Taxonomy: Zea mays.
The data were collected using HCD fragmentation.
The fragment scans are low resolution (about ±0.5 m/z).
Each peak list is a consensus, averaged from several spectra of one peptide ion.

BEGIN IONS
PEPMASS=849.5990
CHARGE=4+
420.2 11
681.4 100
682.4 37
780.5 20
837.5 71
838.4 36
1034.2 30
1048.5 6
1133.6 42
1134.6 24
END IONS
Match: TNS[Phospho]QGHGHGHPHPS[Phospho]PPAS[Phospho]PAAPAQGVSSSASSR
Estimated probability: 0.40
Next best: T[Phospho]NSQGHGHGHPHPS[Phospho]PPAS[Phospho]PAAPAQGVSSSASSR, probability 0.15
The doubt is over which residue is modified.
Fragment ions under the best match: 681.4 is y7; 837.5 is y9; 1133.6 is y12; 682.4 is y7 M+1; 838.4 is y9 M+1; 1134.6 is y12 M+1; 780.5 is y8; 420.2 is y4